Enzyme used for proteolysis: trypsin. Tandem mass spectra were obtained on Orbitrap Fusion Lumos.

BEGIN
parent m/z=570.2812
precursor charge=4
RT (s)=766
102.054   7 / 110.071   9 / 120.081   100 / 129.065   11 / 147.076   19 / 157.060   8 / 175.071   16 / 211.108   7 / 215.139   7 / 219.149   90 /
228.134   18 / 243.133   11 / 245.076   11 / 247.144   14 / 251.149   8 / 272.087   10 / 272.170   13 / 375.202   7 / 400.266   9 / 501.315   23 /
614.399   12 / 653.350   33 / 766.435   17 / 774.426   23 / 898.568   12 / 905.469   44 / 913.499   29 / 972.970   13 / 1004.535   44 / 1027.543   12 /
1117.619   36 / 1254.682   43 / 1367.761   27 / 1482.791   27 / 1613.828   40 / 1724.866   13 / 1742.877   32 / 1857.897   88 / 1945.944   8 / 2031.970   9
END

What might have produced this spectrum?
FVSSDEMDLHLVMC(cam)LTKPR
Reliability: almost certain, 99%
Alternatives: n/a

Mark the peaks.
y2 +PR at 272.170 | y3 +K at 400.266 | y4 +T at 501.315 | y5 +L at 614.399 | y6 +C(cam) at 774.426 | y7 +M at 905.469 | y8 +V at 1004.535 | y9 +L at 1117.619 | y10 +H at 1254.682 | y11 +L at 1367.761 | y12 +D at 1482.791 | y13 +M at 1613.828 | y14 +E at 1742.877 | y15 +D at 1857.897 | y16^2 +S at 972.970 | y17 +S at 2031.970 | b2 +FV at 247.144 | y14-H2O at 1724.866 | a2 at 219.149 | internal SS-CO at 147.076 | internal SS-H2O at 157.060 | internal SS at 175.071 | internal LT at 215.139 | internal DE at 245.076 | internal LH at 251.149 | imm(E) at 102.054 | imm(H) at 110.071 | imm(F) at 120.081

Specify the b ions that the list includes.
b2.

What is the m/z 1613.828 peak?
The signal at m/z 1613.828 corresponds to y13, namely the last 13 residues (MDLHLVMCLTKPR), charge 1+.

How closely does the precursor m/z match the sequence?
The calculated m/z comes out at 570.2812, for an error of 0.0 ppm.